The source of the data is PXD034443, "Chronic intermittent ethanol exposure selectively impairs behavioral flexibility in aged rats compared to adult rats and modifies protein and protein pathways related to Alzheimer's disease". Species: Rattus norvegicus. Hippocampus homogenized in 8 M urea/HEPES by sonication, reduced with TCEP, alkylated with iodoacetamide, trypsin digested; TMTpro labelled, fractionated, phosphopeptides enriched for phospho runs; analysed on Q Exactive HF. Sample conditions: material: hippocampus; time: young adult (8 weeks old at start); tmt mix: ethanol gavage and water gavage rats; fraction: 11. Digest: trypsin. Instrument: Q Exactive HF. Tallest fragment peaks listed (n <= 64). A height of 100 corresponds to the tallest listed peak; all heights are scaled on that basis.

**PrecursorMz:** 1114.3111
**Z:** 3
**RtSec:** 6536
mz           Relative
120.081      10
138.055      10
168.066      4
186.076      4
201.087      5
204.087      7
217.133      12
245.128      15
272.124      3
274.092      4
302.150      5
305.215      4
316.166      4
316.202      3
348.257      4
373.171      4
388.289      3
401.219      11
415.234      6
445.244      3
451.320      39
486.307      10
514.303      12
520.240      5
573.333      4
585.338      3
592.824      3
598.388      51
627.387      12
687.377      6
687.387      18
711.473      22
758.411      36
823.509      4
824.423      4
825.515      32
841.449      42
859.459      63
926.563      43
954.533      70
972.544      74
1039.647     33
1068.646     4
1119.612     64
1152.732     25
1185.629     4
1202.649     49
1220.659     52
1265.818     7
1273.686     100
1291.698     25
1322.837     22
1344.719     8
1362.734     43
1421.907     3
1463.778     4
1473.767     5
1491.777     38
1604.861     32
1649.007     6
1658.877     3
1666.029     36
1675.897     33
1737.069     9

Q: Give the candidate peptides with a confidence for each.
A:
#1 (+304.21)-GPNNATLFTAAEIAPFVGILLTNLFK(+304.21)	near certain

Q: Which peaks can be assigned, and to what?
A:
y1+ +K(+304.21): 451.320
y2+ +F: 598.388
y3+ +L: 711.473
y4+ +N: 825.515
y5+ +T: 926.563
y6+ +L: 1039.647
y7+ +L: 1152.732
y8+ +I: 1265.818
y9+ +G: 1322.837
y10+ +V: 1421.907
y12+ +PF: 1666.029
y13+ +A: 1737.069
b3+ +(+304.21)-GPN: 573.333
b4+ +N: 687.377
b5+ +A: 758.411
b6+ +T: 859.459
b7+ +L: 972.544
b8+ +F: 1119.612
b9+ +T: 1220.659
b10+ +A: 1291.698
b11+ +A: 1362.734
b12+ +E: 1491.777
b13+ +I: 1604.861
b14+ +A: 1675.897
y12-NH3+: 1649.007
b6-H2O+: 841.449
b7-H2O+: 954.533
b9-H2O+: 1202.649
b10-H2O+: 1273.686
b11-H2O+: 1344.719
b12-H2O+: 1473.767
b14-NH3+: 1658.877
a12+: 1463.778
internal AE: 201.087
internal PF-CO: 217.133
internal PF: 245.128
internal AAE: 272.124
internal APF: 316.166
internal TAAE: 373.171
internal PFVG: 401.219
internal APFV: 415.234
internal PFVGI: 514.303
internal PFVGIL: 627.387
imm(F): 120.081
cleaved tag: 305.215

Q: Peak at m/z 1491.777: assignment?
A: m/z 1491.777 is labelled b12+, which refers to the first 12 residues (GPNNATLFTAAE), charge 1+.

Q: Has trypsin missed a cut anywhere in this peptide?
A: None.

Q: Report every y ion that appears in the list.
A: y1, y2, y3, y4, y5, y6, y7, y8, y9, y10, y12 and y13.

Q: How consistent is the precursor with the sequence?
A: The m/z calculates to 1114.3103, so the error is +0.7 ppm.